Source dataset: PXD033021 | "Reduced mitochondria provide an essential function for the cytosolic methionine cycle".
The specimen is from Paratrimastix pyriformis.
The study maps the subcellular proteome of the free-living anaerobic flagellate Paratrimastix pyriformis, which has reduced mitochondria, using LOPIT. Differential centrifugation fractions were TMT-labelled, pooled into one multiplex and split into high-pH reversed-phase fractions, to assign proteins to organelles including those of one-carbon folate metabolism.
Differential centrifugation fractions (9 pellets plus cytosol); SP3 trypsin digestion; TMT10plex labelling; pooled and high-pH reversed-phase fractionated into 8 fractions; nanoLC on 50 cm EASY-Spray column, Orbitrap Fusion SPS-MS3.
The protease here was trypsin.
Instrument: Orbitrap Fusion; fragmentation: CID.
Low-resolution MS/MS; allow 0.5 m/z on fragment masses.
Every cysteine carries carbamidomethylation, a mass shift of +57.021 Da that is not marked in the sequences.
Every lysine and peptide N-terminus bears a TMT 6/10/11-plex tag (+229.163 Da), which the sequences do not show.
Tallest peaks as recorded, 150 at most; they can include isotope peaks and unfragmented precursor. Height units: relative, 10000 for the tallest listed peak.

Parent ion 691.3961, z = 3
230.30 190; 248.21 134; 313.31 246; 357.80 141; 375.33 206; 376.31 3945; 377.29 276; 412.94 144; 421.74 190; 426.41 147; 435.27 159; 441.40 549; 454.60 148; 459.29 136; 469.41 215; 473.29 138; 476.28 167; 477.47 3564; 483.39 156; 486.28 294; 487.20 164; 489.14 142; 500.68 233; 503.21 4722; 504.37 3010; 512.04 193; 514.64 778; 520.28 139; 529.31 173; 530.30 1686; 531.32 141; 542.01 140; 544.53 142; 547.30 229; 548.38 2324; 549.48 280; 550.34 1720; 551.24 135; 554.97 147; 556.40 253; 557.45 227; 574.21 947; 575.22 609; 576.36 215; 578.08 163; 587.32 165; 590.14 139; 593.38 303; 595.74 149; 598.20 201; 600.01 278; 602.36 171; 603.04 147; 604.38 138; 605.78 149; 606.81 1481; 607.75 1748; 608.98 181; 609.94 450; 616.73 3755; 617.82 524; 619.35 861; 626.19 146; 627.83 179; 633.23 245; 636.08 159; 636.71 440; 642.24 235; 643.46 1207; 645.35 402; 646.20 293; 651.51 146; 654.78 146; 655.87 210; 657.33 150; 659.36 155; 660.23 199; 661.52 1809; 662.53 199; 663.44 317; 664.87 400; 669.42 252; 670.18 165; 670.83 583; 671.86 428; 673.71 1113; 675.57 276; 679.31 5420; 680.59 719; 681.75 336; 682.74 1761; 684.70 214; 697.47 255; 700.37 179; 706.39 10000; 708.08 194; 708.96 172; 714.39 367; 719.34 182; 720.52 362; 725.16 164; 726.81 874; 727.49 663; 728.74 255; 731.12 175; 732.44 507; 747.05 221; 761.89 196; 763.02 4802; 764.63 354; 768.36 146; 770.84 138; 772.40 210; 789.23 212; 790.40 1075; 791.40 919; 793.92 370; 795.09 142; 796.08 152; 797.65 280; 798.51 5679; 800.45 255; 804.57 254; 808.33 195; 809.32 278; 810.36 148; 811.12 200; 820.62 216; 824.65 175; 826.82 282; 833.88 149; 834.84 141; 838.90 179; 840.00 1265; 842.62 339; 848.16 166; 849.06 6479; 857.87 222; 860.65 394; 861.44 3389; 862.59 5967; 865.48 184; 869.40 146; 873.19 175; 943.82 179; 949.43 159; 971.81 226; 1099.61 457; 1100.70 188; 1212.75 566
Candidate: N[Deamidated]GALADQAGALQALATK (confidence 90%)
PTMs: deamidation on N1; Formula: C84[13C]8H156N22[15N]2O29; Precursor mass error: -0.7 ppm; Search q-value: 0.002; Protein's organism: Paratrimastix pyriformis; Neutral mass: 2071.166 Da; Stretches of unproven order: N1-D6, Q7-A10
Peaks accounted for:
376.31,y1
377.29,y1 isotope
477.47,y2
530.30,y3-H2O
531.32,y3-H2O isotope
548.38,y3
549.48,y3 isotope
550.34,b10 2+
606.81,b11 2+
643.46,y4-H2O
661.52,y4
662.53,y4 isotope
706.39,b13 2+
732.44,y5
763.02,b14 2+
772.40,b6
798.51,b15 2+
840.00,b16-H2O 2+
842.62,y6-H2O
849.06,b16 2+
860.65,y6
1099.61,b10
1100.70,b10 isotope
1212.75,b11